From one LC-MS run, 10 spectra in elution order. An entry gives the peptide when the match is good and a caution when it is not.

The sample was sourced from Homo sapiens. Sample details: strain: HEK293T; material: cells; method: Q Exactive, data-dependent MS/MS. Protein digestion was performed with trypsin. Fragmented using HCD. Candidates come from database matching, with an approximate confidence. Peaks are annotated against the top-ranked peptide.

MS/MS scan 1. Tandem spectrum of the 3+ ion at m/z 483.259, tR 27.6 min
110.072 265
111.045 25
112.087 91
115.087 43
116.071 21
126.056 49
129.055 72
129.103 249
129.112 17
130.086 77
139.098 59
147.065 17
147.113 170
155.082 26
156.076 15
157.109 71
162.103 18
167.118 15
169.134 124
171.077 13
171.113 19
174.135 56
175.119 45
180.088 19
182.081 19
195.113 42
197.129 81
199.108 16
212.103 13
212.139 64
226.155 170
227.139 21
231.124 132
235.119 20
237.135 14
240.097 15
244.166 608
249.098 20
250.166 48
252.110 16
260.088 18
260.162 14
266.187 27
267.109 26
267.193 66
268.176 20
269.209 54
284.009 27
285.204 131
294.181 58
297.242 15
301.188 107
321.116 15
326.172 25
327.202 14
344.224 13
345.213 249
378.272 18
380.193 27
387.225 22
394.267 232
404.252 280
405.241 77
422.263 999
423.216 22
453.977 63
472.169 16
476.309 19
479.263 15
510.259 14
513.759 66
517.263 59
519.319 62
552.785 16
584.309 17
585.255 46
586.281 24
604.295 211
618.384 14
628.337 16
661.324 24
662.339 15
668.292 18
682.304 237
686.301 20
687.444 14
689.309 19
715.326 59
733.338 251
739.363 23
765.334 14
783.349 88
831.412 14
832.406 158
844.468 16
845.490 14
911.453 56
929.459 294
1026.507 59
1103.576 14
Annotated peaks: 147.11 (y1+ +K), 244.17 (y2+ +P), 345.21 (y3+ +T), 517.26 (y5+ +GD), 604.30 (y6+ +S), 733.34 (y7+ +E), 832.41 (y8+ +V), 929.46 (y9+ +P), 1026.51 (y10+ +P), 513.76 (y10++), 285.20 (b2+ +RK), 422.26 (b3+ +H), 519.32 (b4+ +P), 260.16 (b4++), 129.10 (y1-H2O+), 130.09 (y1-NH3+), 226.16 (y2-H2O+), 227.14 (y2-NH3+), 327.20 (y3-H2O+), 586.28 (y6-H2O+), 715.33 (y7-H2O+), 911.45 (y9-H2O+), 267.19 (b2-H2O+), 268.18 (b2-NH3+), 404.25 (b3-H2O+), 405.24 (b3-NH3+), 129.11 (a1+), 394.27 (a3+), 167.12 (int PP-CO), 169.13 (int PV-CO), 171.11 (int TP-CO), 195.11 (int PP), 197.13 (int PV), 199.11 (int TP), 235.12 (int HP), 260.09 (int SGD), 294.18 (int PPV), 326.17 (int PVE), 510.26 (int PPVES), 585.26 (int PVESGD), 110.07 (H immonium), 112.09 (R-NH3 immonium)
Rank 1: RKHPPVESGDTPK
Match probability: 0.99
Elemental formula: C62H102N20O20; Explained intensity: 74%; Source protein: DNA (cytosine-5)-methyltransferase 3A (DNMT3A, Q9Y6K1); Residues: 55-67

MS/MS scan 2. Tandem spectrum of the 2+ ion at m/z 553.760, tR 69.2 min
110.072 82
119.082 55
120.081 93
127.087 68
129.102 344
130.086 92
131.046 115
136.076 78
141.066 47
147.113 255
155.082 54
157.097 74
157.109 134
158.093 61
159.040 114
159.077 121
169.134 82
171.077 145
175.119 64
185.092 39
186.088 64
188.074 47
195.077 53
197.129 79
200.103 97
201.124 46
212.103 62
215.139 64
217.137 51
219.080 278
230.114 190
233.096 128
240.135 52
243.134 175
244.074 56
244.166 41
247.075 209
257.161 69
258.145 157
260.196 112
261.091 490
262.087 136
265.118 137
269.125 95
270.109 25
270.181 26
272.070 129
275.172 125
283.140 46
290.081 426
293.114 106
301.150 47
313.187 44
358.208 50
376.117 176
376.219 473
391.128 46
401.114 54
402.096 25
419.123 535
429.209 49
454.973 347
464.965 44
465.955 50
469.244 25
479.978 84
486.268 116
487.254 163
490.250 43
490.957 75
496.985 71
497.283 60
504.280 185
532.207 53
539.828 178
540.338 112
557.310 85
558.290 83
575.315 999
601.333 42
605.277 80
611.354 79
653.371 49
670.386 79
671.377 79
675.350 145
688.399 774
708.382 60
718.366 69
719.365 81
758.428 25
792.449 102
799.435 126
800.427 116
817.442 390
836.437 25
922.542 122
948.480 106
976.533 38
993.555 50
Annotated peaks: 147.11 (y1+ +K), 275.17 (y2+ +Q), 376.22 (y3+ +T), 504.28 (y4+ +Q), 575.32 (y5+ +A), 688.40 (y6+ +I), 817.44 (y7+ +E), 948.48 (y8+ +M), 159.04 (b1+ +(+43.01)-D), 290.08 (b2+ +M), 419.12 (b3+ +E), 532.21 (b4+ +I), 129.10 (y1-H2O+), 130.09 (y1-NH3+), 257.16 (y2-H2O+), 258.15 (y2-NH3+), 358.21 (y3-H2O+), 486.27 (y4-H2O+), 487.25 (y4-NH3+), 557.31 (y5-H2O+), 558.29 (y5-NH3+), 670.39 (y6-H2O+), 671.38 (y6-NH3+), 799.44 (y7-H2O+), 272.07 (b2-H2O+), 401.11 (b3-H2O+), 131.05 (a1+), 262.09 (a2+), 391.13 (a3+), 200.10 (int AQ), 212.10 (int QT-H2O), 215.14 (int EI-CO), 230.11 (int QT), 233.10 (int ME-CO), 243.13 (int EI), 261.09 (int ME), 283.14 (int AQT-H2O), 301.15 (int AQT), 313.19 (int IAQ), 429.21 (int AQTQ)
Rank 1: (+43.01)-DMEIAQTQK
Match probability: 0.99
Elemental formula: C44H75N13O18S; Explained intensity: 61%; Source protein: Microtubule-associated protein 4 (MAP4, P27816); Residues: 591-599

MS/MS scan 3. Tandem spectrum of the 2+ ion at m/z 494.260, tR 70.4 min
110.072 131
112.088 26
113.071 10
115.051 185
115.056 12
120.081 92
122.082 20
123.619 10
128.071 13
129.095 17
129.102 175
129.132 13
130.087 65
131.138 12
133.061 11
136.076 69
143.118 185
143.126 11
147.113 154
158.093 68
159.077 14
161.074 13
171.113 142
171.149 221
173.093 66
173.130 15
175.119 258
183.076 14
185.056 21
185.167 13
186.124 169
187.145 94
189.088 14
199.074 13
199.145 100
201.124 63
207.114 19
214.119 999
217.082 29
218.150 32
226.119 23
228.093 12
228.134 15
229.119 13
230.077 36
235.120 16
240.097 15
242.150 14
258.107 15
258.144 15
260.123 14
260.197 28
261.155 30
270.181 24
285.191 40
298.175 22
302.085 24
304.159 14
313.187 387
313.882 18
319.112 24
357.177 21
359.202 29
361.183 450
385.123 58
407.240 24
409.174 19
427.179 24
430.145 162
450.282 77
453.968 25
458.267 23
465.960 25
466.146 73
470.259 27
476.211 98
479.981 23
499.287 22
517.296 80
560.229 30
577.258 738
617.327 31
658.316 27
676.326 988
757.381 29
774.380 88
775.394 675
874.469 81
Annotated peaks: 175.12 (y1+ +R), 304.16 (y2+ +E), 361.18 (y3+ +G), 476.21 (y4+ +D), 577.26 (y5+ +T), 676.33 (y6+ +V), 775.39 (y7+ +V), 874.47 (y8+ +V), 158.09 (y1-NH3+), 560.23 (y5-NH3+), 658.32 (y6-H2O+), 757.38 (y7-H2O+), 171.15 (int VV-CO), 173.13 (int VT-CO), 189.09 (int TD-CO), 199.07 (int TD-H2O), 199.15 (int VV), 201.12 (int VT), 217.08 (int TD), 112.09 (R-NH3 immonium)
Rank 1: (+42.01)-AVVVTDGER
Match probability: 0.99
Elemental formula: C41H70N12O16; Explained intensity: 47%

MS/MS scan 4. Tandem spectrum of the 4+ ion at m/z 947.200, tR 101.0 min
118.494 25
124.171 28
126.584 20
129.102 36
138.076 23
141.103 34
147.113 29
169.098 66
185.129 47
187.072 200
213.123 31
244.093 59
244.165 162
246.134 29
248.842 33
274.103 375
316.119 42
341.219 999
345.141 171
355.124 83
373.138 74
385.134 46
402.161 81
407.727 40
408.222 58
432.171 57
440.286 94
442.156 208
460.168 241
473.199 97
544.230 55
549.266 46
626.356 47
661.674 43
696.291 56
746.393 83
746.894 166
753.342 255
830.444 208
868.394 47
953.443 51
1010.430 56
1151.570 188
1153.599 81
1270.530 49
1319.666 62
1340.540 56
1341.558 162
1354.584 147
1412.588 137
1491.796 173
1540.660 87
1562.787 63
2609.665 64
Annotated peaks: 147.11 (y1+ +K), 244.17 (y2+ +P), 341.22 (y3+ +P), 440.29 (y4+ +V), 626.36 (y6+ +GE), 1491.80 (y15+), 746.39 (y15++), 1562.79 (y16+ +A), 830.44 (y17++ +P), 187.07 (b2+ +GE), 244.09 (b3+ +G), 373.14 (b4+ +E), 460.17 (b5+ +S), 753.34 (b8+ +PPV), 1270.53 (b13+), 1341.56 (b14+ +A), 1412.59 (b15+ +A), 1540.66 (b17+ +GA), 129.10 (y1-H2O+), 355.12 (b4-H2O+), 442.16 (b5-H2O+), 345.14 (a4+), 432.17 (a5+), 141.10 (int PA-CO), 169.10 (int PA), 185.13 (int AI), 274.10 (int GES)
Rank 1: GEGESPPVN(+0.98)GTDEAAGATGDAIEPAPPSQGAEAKGEVPPK
Match probability: 0.85
Next best: GEGESPPVNGTDEAAGATGDAIEPAPPSQGAEAKGEVPPK picked at isotope +1 - 0.05
Either deamidation, or the instrument picked a heavier isotope.
Elemental formula: C159H249N43O64; Explained intensity: 72%; Source protein: MARCKS-related protein (MARCKSL1, P49006); Residues: 44-83

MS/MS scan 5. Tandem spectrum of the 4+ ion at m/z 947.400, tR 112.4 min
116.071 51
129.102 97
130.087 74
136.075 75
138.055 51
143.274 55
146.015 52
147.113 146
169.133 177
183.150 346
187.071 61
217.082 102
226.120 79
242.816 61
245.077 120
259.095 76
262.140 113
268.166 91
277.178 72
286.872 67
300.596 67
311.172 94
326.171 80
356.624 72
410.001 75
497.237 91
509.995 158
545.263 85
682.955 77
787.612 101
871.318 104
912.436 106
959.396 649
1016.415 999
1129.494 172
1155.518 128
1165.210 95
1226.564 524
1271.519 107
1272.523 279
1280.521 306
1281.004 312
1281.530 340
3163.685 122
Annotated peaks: 147.11 (y1+ +K), 262.14 (y2+ +D), 959.40 (y7+), 1016.42 (y8+ +G), 1129.49 (y9+ +L), 1226.56 (y10+ +P), 311.17 (b3+ +PVN), 497.24 (b5+ +GE), 1155.52 (b12+), 1280.52 (b25++), 129.10 (y1-H2O+), 130.09 (y1-NH3+), 1271.52 (b25-H2O++), 169.13 (a2+), 187.07 (int GE), 217.08 (int DT), 245.08 (int ED), 259.10 (int EE), 268.17 (int PLG), 326.17 (int DPL), 136.08 (Y immonium)
Rank 1: PVNGEDKGDSGVDTQNSEGNADEEDPLGPNC(+57.02)YYDK picked at isotope +1
Match probability: 0.85
Elemental formula: C154H229N43O67S; Explained intensity: 60%; Source protein: Protein LSM14 homolog A (LSM14A, Q8ND56); Residues: 331-365

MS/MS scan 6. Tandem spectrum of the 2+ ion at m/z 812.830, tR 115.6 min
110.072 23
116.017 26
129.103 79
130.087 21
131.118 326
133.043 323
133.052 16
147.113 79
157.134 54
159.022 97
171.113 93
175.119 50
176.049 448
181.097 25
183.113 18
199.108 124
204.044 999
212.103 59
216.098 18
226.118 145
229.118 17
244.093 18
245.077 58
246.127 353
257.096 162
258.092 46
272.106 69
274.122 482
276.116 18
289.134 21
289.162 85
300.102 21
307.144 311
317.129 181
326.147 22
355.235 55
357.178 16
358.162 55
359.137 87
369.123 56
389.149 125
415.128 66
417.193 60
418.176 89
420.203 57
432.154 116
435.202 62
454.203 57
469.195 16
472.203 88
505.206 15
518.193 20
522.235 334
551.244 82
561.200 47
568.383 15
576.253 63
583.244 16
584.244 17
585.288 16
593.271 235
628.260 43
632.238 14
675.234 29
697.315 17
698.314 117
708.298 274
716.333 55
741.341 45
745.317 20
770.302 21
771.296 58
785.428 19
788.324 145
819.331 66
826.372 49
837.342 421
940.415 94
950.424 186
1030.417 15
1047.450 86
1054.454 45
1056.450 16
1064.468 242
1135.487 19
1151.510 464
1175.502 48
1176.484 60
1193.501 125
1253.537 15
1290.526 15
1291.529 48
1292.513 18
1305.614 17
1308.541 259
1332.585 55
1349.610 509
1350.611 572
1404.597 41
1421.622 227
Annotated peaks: 147.11 (y1+ +K), 307.14 (y2+ +C(+57.02)), 435.20 (y3+ +Q), 522.24 (y4+ +S), 593.27 (y5+ +A), 708.30 (y6+ +D), 837.34 (y7+ +E), 950.42 (y8+ +L), 1064.47 (y9+ +N), 1193.50 (y10+ +E), 1308.54 (y11+ +D), 1421.62 (y12+ +L), 204.04 (b1+ +(+43.01)-C(+57.02)), 317.13 (b2+ +L), 432.15 (b3+ +D), 561.20 (b4+ +E), 675.23 (b5+ +N), 788.32 (b6+ +L), 129.10 (y1-H2O+), 130.09 (y1-NH3+), 417.19 (y3-H2O+), 418.18 (y3-NH3+), 505.21 (y4-NH3+), 819.33 (y7-H2O+), 1047.45 (y9-NH3+), 1175.50 (y10-H2O+), 1176.48 (y10-NH3+), 1290.53 (y11-H2O+), 1404.60 (y12-NH3+), 771.30 (b6-NH3+), 176.05 (a1+), 289.13 (a2+), 216.10 (int SQ), 229.12 (int LD), 244.09 (int EN), 245.08 (int DE), 357.18 (int ENL), 358.16 (int LDE), 472.20 (int LDEN), 133.04 (C(cam) immonium)
Rank 1: (+43.01)-C(+57.02)LDENLEDASQC(+57.02)K
Match probability: 0.99
Elemental formula: C62H101N19O28S2; Explained intensity: 53%; Source protein: Cytochrome c oxidase assembly factor 6 homolog (COA6, Q5JTJ3); Residues: 68-80
Probable co-eluting peptide: IC(+57.02)PTPNNQFMMGGR, 2+, precursor 811.87. Ions: 175.12 (y1+), 274.12 (b2+), 289.16 (y3+), 420.20 (y4+), 551.24 (y5+), 698.31 (y6+), 826.37 (y7+), 940.42 (y8+), 1054.45 (y9+), 1151.51 (y10+), 1349.61 (y12+)

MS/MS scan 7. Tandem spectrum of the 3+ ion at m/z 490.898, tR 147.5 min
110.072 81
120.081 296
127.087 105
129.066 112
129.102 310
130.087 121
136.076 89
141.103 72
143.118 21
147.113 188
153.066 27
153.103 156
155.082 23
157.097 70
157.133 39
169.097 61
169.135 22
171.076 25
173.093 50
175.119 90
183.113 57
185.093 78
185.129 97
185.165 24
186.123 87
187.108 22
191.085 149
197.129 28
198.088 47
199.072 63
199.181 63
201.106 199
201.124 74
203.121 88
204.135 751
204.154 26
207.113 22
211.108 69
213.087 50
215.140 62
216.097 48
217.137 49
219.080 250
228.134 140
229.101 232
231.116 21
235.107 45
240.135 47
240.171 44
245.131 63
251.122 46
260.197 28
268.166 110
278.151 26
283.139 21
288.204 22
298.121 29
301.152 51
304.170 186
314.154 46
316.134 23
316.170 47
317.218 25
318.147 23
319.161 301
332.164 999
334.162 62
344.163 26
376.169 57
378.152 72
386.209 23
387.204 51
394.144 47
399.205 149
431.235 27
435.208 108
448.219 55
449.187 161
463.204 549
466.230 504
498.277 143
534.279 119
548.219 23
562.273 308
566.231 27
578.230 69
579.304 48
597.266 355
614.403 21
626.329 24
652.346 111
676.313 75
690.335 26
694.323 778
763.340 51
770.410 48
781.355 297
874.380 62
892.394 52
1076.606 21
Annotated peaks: 147.11 (y1+ +K), 204.14 (y2+ +G), 319.16 (y3+ +D), 466.23 (y4+ +F), 597.27 (y5+ +M), 694.32 (y6+ +P), 781.36 (y7+ +S), 219.08 (b2+ +M(+15.99)A), 332.16 (b3+ +I), 463.20 (b4+ +M), 562.27 (b5+ +V), 690.34 (b6+ +Q), 129.10 (y1-H2O+), 130.09 (y1-NH3+), 186.12 (y2-H2O+), 187.11 (y2-NH3+), 301.15 (y3-H2O+), 448.22 (y4-H2O+), 676.31 (y6-H2O+), 763.34 (y7-H2O+), 892.39 (y8-NH3+), 155.08 (b2-CH4SO+), 268.17 (b3-CH4SO+), 314.15 (b3-H2O+), 399.21 (b4-CH4SO+), 498.28 (b5-CH4SO+), 191.09 (a2+), 304.17 (a3+), 435.21 (a4+), 534.28 (a5+), 157.10 (int SP-CO), 157.13 (int AI-CO), 185.09 (int SP), 185.13 (int AI), 198.09 (int QS-H2O), 201.11 (int PM-CO), 203.12 (int MV-CO), 216.10 (int QS), 217.14 (int IM-CO), 228.13 (int VQ), 229.10 (int PM), 231.12 (int MV), 245.13 (int IM), 298.12 (int SPM-H2O), 316.13 (int SPM), 316.17 (int AIM), 376.17 (int PMF), 394.14 (int MFD), 548.22 (int PMFDG), 120.08 (F immonium)
Rank 1: M(+15.99)AIMVQSPMFDGK
Match probability: 0.99
Elemental formula: C63H103N15O19S3; Explained intensity: 77%; Source protein: Poly [ADP-ribose] polymerase 1 (PARP1, P09874); Residues: 35-47

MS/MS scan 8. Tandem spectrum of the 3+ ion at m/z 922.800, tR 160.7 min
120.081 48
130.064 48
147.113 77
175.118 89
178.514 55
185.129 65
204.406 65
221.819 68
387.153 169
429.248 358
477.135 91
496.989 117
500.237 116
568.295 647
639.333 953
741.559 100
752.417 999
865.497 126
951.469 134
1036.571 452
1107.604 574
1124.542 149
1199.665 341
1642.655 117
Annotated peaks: 175.12 (y1+ +R), 568.30 (y6+), 639.33 (y7+ +A), 752.42 (y8+ +I), 865.50 (y9+ +L), 1036.57 (y11+ +NG), 1107.60 (y12+ +A), 387.15 (b4-H2O+), 500.24 (b5-H2O+), 185.13 (int AL)
Rank 1: DTSTIGQERVDSAN(+0.98)ALANGLIAGGHAAR
Match probability: 0.40
Next best: DTSTIGQ(+0.98)ERVDSANALANGLIAGGHAAR - 0.25; DTSTIGQERVDSANALANGLIAGGHAAR picked at isotope +1 - 0.15; DTSTIGQER(+0.98)VDSANALANGLIAGGHAAR - 0.05
Source protein: Spectrin beta chain, non-erythrocytic 2 (SPTBN2, O15020); Residues: 1742-1769

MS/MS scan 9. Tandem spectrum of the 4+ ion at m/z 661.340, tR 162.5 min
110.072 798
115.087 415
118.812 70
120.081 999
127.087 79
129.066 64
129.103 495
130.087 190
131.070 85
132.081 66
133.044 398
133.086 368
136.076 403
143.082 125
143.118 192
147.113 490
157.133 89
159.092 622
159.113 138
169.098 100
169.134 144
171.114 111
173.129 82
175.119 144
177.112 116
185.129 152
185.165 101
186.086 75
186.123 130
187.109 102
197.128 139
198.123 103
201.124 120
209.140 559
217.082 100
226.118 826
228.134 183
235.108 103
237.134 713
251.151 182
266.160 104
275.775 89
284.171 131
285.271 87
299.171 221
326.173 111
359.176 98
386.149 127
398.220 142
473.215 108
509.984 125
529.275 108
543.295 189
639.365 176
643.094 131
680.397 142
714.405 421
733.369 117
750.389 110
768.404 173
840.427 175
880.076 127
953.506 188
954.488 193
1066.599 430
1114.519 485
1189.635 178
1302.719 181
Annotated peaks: 147.11 (y1+ +K), 284.17 (y2+ +H), 398.22 (y3+ +N), 639.37 (y5+ +QI), 768.40 (y6+ +E), 954.49 (y7+ +W), 1114.52 (y8+ +C(+57.02)), 237.13 (b2+ +HV), 1189.64 (b11+), 1302.72 (b12+ +L), 129.10 (y1-H2O+), 130.09 (y1-NH3+), 750.39 (y6-H2O+), 209.14 (a2+), 266.16 (a3+), 386.15 (int PQC(+57.02)), 110.07 (H immonium), 133.04 (C(cam) immonium), 159.09 (W immonium)
Rank 1: HVGPTRVEAELLPQC(+57.02)WEQINHK picked at isotope +1
Match probability: 0.90
Elemental formula: C116H181N35O34S; Explained intensity: 41%; Source protein: RAB11-binding protein RELCH (RELCH, Q9P260); Residues: 591-612

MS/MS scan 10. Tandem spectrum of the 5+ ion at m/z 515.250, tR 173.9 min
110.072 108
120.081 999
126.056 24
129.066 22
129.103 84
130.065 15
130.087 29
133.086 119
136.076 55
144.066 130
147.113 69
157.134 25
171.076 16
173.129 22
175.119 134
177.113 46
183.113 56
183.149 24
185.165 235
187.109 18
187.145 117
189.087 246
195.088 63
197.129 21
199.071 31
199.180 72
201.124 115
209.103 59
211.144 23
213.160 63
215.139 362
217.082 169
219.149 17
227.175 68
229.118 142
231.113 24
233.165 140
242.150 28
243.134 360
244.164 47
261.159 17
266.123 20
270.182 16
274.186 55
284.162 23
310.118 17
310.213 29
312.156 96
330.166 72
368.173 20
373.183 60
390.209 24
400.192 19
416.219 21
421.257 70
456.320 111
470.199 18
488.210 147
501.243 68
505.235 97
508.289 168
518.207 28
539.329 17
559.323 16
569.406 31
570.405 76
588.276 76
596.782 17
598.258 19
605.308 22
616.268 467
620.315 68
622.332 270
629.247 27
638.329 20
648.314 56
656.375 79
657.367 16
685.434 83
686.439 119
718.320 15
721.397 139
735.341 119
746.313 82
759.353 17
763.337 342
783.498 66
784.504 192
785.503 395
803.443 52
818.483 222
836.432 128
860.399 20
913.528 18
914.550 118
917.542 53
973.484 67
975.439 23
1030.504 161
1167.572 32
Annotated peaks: 175.12 (y1+ +R), 274.19 (y2+ +V), 421.26 (y3+ +F), 508.29 (y4+ +S), 622.33 (y5+ +N), 721.40 (y6+ +V), 836.43 (y7+ +D), 973.48 (y8+ +H), 1030.50 (y9+ +G), 1167.57 (y10+ +H), 217.08 (b2+ +DT), 373.18 (b3+ +R), 488.21 (b4+ +D), 616.27 (b5+ +Q), 763.34 (b6+ +F), 605.31 (y5-NH3+), 199.07 (b2-H2O+), 470.20 (b4-H2O+), 598.26 (b5-H2O+), 746.31 (b6-NH3+), 860.40 (b15-NH3++), 189.09 (a2+), 588.28 (a5+), 735.34 (a6+), 187.15 (int TL-CO), 195.09 (int HG), 197.13 (int TL-H2O), 201.12 (int LD-CO), 209.10 (int AH), 215.14 (int TL), 229.12 (int LD), 233.17 (int FL-CO), 243.13 (int LQ(+0.98)), 261.16 (int FL), 266.12 (int AHG), 312.16 (int LDT-H2O), 330.17 (int LDT), 400.19 (int RDQ), 501.24 (int TRDQ), 110.07 (H immonium), 120.08 (F immonium)
Rank 1: DTRDQFLDTLQ(+0.98)AHGHDVNSFVR
Match probability: 0.95
Elemental formula: C110H166N34O38; Explained intensity: 62%; Source protein: Condensin complex subunit 1 (NCAPD2, Q15021); Residues: 360-381